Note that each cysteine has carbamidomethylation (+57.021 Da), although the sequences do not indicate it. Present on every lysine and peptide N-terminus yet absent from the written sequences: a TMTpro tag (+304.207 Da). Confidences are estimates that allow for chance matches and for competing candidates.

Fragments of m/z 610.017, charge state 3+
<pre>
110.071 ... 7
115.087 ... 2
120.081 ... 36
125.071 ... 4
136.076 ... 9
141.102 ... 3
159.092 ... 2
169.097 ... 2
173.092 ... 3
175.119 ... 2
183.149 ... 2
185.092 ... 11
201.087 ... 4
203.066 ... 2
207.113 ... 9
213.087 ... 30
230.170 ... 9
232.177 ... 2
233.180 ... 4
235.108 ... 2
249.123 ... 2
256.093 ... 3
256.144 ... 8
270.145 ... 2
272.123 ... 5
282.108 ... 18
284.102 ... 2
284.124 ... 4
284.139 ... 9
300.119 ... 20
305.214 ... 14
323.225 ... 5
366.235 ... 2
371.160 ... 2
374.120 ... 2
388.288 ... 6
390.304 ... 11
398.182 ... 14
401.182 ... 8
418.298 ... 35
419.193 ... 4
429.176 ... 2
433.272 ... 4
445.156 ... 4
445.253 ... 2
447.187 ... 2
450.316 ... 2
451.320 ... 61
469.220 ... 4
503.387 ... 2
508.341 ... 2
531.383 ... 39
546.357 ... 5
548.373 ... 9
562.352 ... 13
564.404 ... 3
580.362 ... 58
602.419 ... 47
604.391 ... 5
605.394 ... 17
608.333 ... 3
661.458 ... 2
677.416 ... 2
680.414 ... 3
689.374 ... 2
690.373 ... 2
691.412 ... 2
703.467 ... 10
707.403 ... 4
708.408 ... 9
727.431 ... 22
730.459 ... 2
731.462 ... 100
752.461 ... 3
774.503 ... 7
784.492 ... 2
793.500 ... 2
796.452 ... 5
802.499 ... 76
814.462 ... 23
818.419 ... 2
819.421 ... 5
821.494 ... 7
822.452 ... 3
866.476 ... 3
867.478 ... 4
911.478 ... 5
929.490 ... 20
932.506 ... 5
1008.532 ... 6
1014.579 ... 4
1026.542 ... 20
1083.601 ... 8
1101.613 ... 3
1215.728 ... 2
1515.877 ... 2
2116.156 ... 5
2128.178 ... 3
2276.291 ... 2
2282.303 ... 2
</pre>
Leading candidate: ILAEAPDSFEK, probability 0.99
Modified residues: only the fixed ones; Molecular formula: C71[13C]14H136N14[15N]4O25; Monoisotopic mass: 1827.0275 Da; Intensity explained: 74%; Backbone bonds with an ion: 10 of 10; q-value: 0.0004; Organism: Rattus norvegicus; Observed mass: 1827.029 Da; Stretches of unproven order: none
What each peak is: 731.462 b_4 | 802.499 b_5 | 451.320 y_1 | 580.362 y_2 | 602.419 b_3 | 531.383 b_2 | 120.081 imm(F) | 418.298 b_1 | 213.087 PD internal | 814.462 y_4 | 727.431 y_3 | 929.490 y_5 | 1026.542 y_6 | 300.119 PDS internal | 282.108 PDS-H2O internal | 305.214 cleaved tag | 562.352 y_2-H2O | 185.092 PD-CO internal | 390.304 a_1 | 703.467 a_4 | 207.113 SF-CO internal | 1083.601 b_8-H2O | 774.503 a_5 | 1008.532 y_6-H2O | 796.452 y_4-H2O | 911.478 y_5-H2O | 272.123 AEA internal | 201.087 AE internal | 1014.579 b_7 | 284.124 APD internal | 141.102 AP-CO internal | 173.092 AE-CO internal | 1101.613 b_8 | 235.108 SF internal | 203.066 DS internal | 447.187 PDSF internal | 503.387 a_2 | 784.492 b_5-H2O | 169.097 AP internal

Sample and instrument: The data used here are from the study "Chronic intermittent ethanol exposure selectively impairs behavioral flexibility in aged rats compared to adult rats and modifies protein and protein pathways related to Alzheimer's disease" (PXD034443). Material from Rattus norvegicus was analysed. Sample conditions: material: hippocampus; time: young adult (8 weeks old at start); tmt mix: ethanol gavage and water gavage rats; fraction: 1. Digestion enzyme: trypsin. Spectrometer: Q Exactive HF.